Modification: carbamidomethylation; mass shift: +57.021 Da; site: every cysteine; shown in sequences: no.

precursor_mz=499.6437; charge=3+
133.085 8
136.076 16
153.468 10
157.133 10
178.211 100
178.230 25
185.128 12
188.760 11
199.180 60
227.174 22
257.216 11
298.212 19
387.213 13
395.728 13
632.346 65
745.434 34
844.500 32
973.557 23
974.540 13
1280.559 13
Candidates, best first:
- LIALLEVLSQK(+114.04)R - firm, 99%
PTMs: a diglycine remnant of ubiquitin on K11 | Precursor error: +0.4 ppm | Bonds covered: 6 of 11 | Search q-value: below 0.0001
Peak assignments: int(IA-28) (157.133) | int(IA) (185.128) | a2 (199.180) | b2 (227.174) | b3 (298.212) | y4 (632.346) | y5 (745.434) | y6 (844.500) | y7 (973.557)

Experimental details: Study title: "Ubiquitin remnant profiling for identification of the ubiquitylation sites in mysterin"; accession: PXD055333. Sample organism: Homo sapiens. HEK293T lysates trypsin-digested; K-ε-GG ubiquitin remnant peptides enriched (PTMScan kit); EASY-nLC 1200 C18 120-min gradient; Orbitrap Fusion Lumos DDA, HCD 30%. Sample conditions: strain: HEK293T; material: cells; genotype: mysterin RING finger mutant (H4014N) overexpression; extract: K-ε-GG ubiquitin remnant peptide enrichment. Protease: trypsin. The spectra come from Orbitrap Fusion Lumos, and fragmentation was by HCD.